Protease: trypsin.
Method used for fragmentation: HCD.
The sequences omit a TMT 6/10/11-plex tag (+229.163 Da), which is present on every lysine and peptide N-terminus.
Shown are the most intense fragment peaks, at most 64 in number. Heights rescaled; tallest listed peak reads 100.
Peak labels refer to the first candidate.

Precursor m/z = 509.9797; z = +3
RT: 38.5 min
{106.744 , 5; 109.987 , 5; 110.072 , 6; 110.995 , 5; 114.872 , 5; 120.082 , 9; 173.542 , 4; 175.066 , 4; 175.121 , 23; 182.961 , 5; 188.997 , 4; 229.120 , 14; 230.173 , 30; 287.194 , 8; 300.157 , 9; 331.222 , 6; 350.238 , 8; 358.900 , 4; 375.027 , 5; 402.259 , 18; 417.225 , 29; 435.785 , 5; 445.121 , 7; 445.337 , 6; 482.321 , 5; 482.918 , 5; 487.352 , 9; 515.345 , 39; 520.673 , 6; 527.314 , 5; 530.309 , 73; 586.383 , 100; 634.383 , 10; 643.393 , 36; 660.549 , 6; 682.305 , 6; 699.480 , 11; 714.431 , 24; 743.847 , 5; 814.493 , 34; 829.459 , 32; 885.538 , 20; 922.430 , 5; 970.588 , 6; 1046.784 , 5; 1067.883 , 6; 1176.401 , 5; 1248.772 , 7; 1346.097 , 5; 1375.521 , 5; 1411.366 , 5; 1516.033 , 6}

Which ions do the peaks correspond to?
175.121 y1
417.225 y3
530.309 y4
643.393 y5
714.431 y6
829.459 y7
331.222 b1
402.259 b2
515.345 b3
586.383 b4
814.493 b6
885.538 b7
487.352 a3
229.120 int ID
300.157 int AID
230.173 intact tag

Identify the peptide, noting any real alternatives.
TALAIDAIINQR
Match confidence: 0.99

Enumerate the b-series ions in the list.
b1, b2, b3, b4, b6 and b7.

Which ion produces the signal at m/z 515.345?
m/z 515.345 is assigned as b3, that is, the first 3 residues (TAL), charge 1+.